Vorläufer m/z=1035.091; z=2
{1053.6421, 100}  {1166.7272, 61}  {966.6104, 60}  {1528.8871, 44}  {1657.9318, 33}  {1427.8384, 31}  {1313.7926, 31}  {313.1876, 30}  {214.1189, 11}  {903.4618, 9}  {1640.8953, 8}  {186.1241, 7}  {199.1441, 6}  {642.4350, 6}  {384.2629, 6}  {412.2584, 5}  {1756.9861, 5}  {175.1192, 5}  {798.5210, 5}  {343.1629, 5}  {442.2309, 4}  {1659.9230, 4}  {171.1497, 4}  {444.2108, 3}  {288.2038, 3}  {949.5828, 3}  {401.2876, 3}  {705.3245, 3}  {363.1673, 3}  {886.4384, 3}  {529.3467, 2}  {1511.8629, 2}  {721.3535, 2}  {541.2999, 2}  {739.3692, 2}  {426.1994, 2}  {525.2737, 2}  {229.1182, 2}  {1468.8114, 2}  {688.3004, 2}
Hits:
  VVNVETNFISPAGVLQLLR [99%]
Modifications: none; Monoisotopic mass: 2068.1681 Da; Matched intensity: 97%; Protein match: Tropomodulin-1 isoform X1 (LOC113500422, A0A7E5W8N8); Protein positions: 309-327; Precursor neutral mass: 2068.167 Da; Order not shown by the fragments: P11-A12, G13-V14
Fragment annotation:
ion	m/z
y1	175.1192
y2	288.2038
y3	401.2876
y4	529.3467
y5	642.4350
y7	798.5210
y9	966.6104
y10	1053.6421
y11	1166.7272
y12	1313.7926
y13	1427.8384
y14	1528.8871
y15	1657.9318
y16	1756.9861
b2	199.1441
b3	313.1876
b4	412.2584
b5	541.2999
b8	903.4618
y3-NH3	384.2629
y9-NH3	949.5828
y14-NH3	1511.8629
y15-NH3	1640.8953
b7-NH3	739.3692
b8-NH3	886.4384
a2	171.1497
internal VN-CO	186.1241
internal VN	214.1189
internal VE	229.1182
internal NVE	343.1629
internal TNF	363.1673
internal VNVE	442.2309
internal NVET	444.2108

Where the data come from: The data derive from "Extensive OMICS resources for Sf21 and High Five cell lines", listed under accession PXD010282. Species listed for the study: Spodoptera frugiperda and Trichoplusia ni. Experimental condition: strain: High Five; material: cells; extract: tryptic peptides, high pH reversed-phase prefractionated; method: MaxQuant Andromeda peak list, HCD FTMS. The protease used was trypsin. Processing: isotope clusters collapsed and converted to charge 1; other peaks left as measured.